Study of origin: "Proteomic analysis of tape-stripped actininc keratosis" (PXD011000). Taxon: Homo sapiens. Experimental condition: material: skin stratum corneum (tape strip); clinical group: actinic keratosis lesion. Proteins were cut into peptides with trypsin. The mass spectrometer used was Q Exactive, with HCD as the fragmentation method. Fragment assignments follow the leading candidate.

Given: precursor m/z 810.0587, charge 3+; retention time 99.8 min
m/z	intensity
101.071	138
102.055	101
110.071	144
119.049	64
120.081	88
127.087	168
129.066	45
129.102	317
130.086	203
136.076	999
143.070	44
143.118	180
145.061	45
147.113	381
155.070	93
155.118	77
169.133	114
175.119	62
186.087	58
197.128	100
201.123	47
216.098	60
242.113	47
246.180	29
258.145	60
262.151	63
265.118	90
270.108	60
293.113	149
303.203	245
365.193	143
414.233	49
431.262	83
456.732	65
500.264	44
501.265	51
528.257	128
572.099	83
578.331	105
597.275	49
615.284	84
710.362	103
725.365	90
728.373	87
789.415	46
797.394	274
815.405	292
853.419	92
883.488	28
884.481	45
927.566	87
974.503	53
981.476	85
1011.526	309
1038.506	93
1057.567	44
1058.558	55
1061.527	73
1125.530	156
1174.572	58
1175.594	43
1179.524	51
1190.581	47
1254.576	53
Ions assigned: 147.113 is y1 +K, 246.180 is y2 +V, 303.203 is y3 +G, 431.262 is y4 +Q, 578.331 is y5 +F, 725.365 is y6 +M[+15.9949], 853.419 is y7 +Q, 981.476 is y8 +Q, 1038.506 is y9 +G, 1125.530 is y10 +S, 1254.576 is y11 +E, 365.193 is b3 +[+57.0215]-LGH, 528.257 is b4 +Y, 615.284 is b5 +S, 728.373 is b6 +L, 815.405 is b7 +S, 456.732 is b8++ +P, 1011.526 is b9 +V, 129.102 is y1-H2O, 130.086 is y1-NH3, 414.233 is y4-NH3, 974.503 is y9-CH4SO, 1190.581 is y11-CH4SO, 597.275 is b5-H2O, 710.362 is b6-H2O, 797.394 is b7-H2O, 143.118 is a1, 500.264 is a4, 145.061 is SG internal, 169.133 is PV-CO internal, 186.087 is GQ internal, 197.128 is PV internal, 201.123 is SL internal, 265.118 is YE-CO internal, 293.113 is YE internal, 101.071 is Q immonium, 102.055 is E immonium, 110.071 is H immonium, 120.081 is F immonium, 136.076 is Y immonium
Peptide candidates:
  [+57.0215]-LGHYSLSPVYESGQQM[+15.9949]FQGVK, probability 60%
  LGH[+57.0215]YSLSPVYESGQQM[+15.9949]FQGVK, probability 10%
These differ only in where the modification sits.